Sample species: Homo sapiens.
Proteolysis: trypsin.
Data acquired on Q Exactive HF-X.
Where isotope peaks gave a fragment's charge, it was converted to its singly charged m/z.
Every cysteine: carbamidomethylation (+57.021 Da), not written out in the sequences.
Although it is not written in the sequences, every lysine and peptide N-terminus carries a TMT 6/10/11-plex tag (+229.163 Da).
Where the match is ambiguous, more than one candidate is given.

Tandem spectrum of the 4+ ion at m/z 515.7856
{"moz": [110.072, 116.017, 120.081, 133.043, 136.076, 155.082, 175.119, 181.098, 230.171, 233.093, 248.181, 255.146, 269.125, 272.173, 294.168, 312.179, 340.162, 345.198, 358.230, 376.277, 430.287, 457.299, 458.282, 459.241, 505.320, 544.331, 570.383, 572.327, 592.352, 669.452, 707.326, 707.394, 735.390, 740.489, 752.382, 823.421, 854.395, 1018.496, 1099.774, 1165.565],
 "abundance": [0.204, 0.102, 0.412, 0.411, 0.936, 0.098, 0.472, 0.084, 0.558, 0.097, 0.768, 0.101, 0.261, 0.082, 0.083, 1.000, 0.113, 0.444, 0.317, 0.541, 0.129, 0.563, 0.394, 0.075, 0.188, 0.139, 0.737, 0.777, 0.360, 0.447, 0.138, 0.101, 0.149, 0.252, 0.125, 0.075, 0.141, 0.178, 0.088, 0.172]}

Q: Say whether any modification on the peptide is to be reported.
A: No modifications to list.

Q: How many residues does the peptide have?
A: Its length is 16 residues.

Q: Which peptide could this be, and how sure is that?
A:
1. QVLVAPGNAGTACSEK, probability 99%

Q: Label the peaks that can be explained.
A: 376.277 is y1; 505.320 is y2; 592.352 is y3; 752.382 is y4; 823.421 is y5; 358.230 is b1; 457.299 is b2; 570.383 is b3; 669.452 is b4; 740.489 is b5; 269.125 is int PGN; 340.162 is int APGN; 133.043 is imm. C(cam); 230.171 is tag ion